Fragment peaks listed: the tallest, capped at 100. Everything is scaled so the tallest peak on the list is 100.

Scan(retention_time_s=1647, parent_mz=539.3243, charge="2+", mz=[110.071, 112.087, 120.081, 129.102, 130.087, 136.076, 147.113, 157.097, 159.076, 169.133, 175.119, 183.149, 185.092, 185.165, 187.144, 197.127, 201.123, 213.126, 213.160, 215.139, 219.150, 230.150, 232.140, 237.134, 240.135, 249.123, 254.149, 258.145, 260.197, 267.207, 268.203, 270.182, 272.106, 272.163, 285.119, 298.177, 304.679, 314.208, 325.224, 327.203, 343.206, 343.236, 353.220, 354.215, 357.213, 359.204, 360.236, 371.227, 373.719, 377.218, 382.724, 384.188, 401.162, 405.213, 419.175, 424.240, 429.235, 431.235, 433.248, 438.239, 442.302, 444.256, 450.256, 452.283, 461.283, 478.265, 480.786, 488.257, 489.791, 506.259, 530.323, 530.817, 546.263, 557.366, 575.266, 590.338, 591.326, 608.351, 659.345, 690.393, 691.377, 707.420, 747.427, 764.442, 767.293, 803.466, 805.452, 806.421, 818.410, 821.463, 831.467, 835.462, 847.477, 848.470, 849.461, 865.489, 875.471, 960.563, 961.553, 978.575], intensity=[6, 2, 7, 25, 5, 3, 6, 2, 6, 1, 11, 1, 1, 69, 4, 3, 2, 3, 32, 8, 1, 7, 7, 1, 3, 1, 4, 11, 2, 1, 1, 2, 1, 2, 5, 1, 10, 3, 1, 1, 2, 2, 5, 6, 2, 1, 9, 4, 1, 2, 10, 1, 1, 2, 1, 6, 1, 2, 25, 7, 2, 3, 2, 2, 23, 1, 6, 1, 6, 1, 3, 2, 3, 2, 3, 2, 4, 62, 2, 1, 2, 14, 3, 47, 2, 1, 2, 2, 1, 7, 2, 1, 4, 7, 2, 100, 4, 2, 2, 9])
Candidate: VLTGVFTKGR
Match confidence: 99%
Modifications: none; Precursor error: -0.2 ppm; Cleavages seen: 9 of 9; Neutral mass: 1076.634 Da; Residues the ladder does not order: none
Explained peaks: 175.12 (y1), 232.14 (y2), 360.24 (y3), 461.28 (y4), 608.35 (y5), 304.68 (y5++), 707.42 (y6), 354.22 (y6++), 764.44 (y7), 382.72 (y7++), 865.49 (y8), 433.25 (y8++), 978.58 (y9), 489.79 (y9++), 213.16 (b2), 314.21 (b3), 371.23 (b4), 343.21 (y3-NH3), 444.26 (y4-NH3), 590.34 (y5-H2O), 591.33 (y5-NH3), 690.39 (y6-NH3), 373.72 (y7-H2O++), 847.48 (y8-H2O), 848.47 (y8-NH3), 424.24 (y8-H2O++), 960.56 (y9-H2O), 961.55 (y9-NH3), 480.79 (y9-H2O++), 353.22 (b4-H2O), 452.28 (b5-H2O), 185.17 (a2), 343.24 (a4), 530.32 (precursor-H2O++), 530.82 (precursor-NH3++), 129.10 (int(GV-CO)), 157.10 (int(GV)), 159.08 (int(TG)), 187.14 (int(LT-CO)), 197.13 (int(LT-H2O)), 215.14 (int(LT)), 230.15 (int(TK)), 240.14 (int(TGV-H2O)), 249.12 (int(FT)), 258.15 (int(TGV)), 377.22 (int(FTK)), 405.21 (int(TGVF)), 112.09 (imm(R-NH3)), 120.08 (imm(F))

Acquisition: The sample: run type: standard. Ion dissociation was performed by HCD. Origin: chemical peptide synthesis.